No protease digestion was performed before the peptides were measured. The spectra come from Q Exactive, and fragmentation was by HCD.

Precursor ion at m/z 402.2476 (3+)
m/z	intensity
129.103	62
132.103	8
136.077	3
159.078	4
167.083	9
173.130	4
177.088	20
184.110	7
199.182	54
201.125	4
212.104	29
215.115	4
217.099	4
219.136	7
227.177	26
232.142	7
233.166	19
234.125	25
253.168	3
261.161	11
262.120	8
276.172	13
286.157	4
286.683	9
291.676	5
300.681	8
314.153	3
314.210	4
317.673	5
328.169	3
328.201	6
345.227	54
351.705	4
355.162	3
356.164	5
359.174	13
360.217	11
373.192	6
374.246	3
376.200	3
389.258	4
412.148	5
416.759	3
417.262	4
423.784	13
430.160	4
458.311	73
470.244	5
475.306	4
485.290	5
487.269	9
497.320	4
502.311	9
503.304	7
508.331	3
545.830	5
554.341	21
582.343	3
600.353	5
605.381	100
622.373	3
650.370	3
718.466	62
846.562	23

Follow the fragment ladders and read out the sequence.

Neutral precursor mass: 1203.721 Da, from m/z 402.2476 at charge 3+.

Start at 19.018 (water plus a proton) and follow the y series from the C-terminus:
y2 232.142: +213.124 = possibly G + R, or N + V
y3 345.227: +113.085 = L/I
y4 458.311: +113.084 = L/I
y5 605.381: +147.070 = F
y6 718.466: +113.085 = L/I
y7 846.562: +128.096 = K
Remainder from the last y ion to MH+: 358.17 = a stretch of undetermined residues

We read the b series from the N-terminus, starting from a proton (1.007):
b2 212.104: +211.097 = possibly N + P
b3 359.174: +147.070 = F
b4 487.269: +128.095 = K
b5 600.353: +113.084 = L/I

Partial sequence: [211.097 Da]FKLFLL[213.124 Da]. Each L may be isoleucine.

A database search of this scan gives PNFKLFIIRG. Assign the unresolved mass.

PN accounts for the 211.097 gap (calc. 211.096).
RG accounts for the 213.124 gap (calc. 213.123).
Calculated mass 1203.713 Da; observed 1203.721 Da.

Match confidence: 0.99
Peak assignments: 184.11: a2, 199.18: internal II-CO, 212.10: b2, 215.12: y2-NH3, 227.18: internal II, 232.14: y2, 233.17: internal LF-CO, 234.13: internal NF-CO, 261.16: internal LF, 262.12: internal NF, 276.17: internal FK, 291.68: b5-H2O++, 300.68: b5++, 328.20: y3-NH3, 345.23: y3, 359.17: b3, 374.25: internal LFI, 389.26: internal FKL, 423.78: y7++, 458.31: y4, 470.24: b4-NH3, 487.27: b4, 497.32: y8++, 503.30: internal NFKL, 545.83: y9-NH3++, 554.34: y9++, 582.34: b5-H2O, 600.35: b5, 605.38: y5, 718.47: y6, 846.56: y7